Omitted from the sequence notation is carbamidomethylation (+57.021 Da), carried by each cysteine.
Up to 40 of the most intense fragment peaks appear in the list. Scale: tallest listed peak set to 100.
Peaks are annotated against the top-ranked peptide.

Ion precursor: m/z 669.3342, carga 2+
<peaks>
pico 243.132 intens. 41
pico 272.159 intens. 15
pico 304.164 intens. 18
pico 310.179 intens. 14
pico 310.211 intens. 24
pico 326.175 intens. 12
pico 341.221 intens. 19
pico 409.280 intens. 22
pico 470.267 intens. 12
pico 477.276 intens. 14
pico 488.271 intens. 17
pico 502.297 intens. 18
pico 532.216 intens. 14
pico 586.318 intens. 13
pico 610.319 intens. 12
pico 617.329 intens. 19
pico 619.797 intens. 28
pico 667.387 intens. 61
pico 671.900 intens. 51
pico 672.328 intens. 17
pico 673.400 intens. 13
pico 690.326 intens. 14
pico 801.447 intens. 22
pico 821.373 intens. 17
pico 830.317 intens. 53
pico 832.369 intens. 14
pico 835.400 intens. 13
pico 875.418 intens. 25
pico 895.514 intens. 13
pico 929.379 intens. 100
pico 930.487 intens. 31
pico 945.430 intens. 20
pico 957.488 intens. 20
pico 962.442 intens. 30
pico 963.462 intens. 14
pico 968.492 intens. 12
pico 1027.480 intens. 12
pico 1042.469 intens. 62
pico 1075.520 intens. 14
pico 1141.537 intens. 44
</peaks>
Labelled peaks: y2 310.179, int. PVL 310.211, b4 409.280, y10++ 619.797, y6 830.317, y7 929.379, y8 1042.469, y9 1141.537
Match: VPVLVCCEAYK (99%)
Theoretical neutral mass: 1336.6519 Da
Explained intensity: 35%
Bond coverage: 6 of 10
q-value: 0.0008
Neutral mass: 1336.654 Da

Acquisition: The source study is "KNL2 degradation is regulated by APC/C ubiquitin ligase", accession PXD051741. The origin of the sample is Arabidopsis thaliana. The sample: extract: IgG bead affinity purification, in-gel tryptic digest. Digestion enzyme: trypsin. Analysis was carried out on maXis.